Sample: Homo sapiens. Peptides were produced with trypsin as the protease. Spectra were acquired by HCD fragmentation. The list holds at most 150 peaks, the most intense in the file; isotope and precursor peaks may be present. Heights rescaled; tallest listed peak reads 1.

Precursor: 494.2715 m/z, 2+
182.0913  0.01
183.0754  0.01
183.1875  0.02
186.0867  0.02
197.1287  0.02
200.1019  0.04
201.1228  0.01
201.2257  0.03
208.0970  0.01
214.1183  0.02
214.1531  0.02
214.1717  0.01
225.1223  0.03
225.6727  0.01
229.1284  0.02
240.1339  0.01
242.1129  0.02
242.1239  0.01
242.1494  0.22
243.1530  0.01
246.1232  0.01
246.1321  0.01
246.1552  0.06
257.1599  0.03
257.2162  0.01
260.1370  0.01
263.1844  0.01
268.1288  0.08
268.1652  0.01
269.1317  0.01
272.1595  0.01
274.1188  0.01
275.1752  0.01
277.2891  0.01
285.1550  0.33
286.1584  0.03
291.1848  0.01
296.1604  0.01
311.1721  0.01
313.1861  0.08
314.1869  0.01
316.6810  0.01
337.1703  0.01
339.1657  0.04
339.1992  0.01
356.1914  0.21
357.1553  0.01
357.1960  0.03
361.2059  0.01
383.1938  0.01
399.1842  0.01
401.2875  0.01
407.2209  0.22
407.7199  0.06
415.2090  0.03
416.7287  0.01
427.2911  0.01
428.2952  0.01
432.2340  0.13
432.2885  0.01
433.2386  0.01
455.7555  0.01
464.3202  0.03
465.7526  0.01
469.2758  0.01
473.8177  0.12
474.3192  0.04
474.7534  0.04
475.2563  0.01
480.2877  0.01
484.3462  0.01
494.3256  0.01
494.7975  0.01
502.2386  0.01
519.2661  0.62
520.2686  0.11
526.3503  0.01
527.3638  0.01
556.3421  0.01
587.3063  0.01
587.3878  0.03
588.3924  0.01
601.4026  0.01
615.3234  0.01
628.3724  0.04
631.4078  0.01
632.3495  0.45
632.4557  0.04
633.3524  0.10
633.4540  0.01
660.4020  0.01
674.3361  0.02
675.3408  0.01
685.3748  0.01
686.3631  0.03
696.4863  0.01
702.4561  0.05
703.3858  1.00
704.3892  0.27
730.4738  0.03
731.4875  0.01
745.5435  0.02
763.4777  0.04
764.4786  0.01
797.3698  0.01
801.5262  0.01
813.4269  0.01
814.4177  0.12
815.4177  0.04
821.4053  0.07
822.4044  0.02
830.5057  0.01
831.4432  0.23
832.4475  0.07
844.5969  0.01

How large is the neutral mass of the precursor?
Multiplying (m/z − 1.00728) by 2 gives a neutral mass of 986.528 Da.

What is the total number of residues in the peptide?
Its length is 8 residues.

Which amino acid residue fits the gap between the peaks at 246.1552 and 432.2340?
gap=186.0788; residue=tryptophan (W); residue mass=186.0793

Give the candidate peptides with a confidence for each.
(carb)-LQAISWAR
Probability: 0.99
Next best: none close

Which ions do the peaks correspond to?
mz,ion
200.10,int(QA)
201.12,int(IS)
229.13,y2-NH3
246.12,int(SW-CO)
246.16,y2
257.16,a2
260.14,y4++
268.13,b2-NH3
269.13,b2-NH3 isotope
272.16,int(AIS)
274.12,int(SW)
285.16,b2
286.16,b2 isotope
313.19,int(QAI)
314.19,int(QAI) isotope
316.68,y5++
339.17,b3-NH3
356.19,b3
357.20,b3 isotope
407.22,y7-H2O++
407.72,y7-H2O++ isotope
415.21,y3-NH3
432.23,y3
433.24,y3 isotope
469.28,b4
502.24,y4-NH3
519.27,y4
520.27,y4 isotope
615.32,y5-NH3
632.35,y5
633.35,y5 isotope
685.37,y6-H2O
686.36,y6-NH3
703.39,y6
704.39,y6 isotope
813.43,b7
814.42,y7-NH3
815.42,y7-NH3 isotope
831.44,y7
832.45,y7 isotope

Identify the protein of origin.
CTP synthase 2 (CTPS2, Q9NRF8), residues 382 to 389.

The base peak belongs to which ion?
The signal at m/z 703.3858 corresponds to y6, namely the last 6 residues (AISWAR), charge 1+.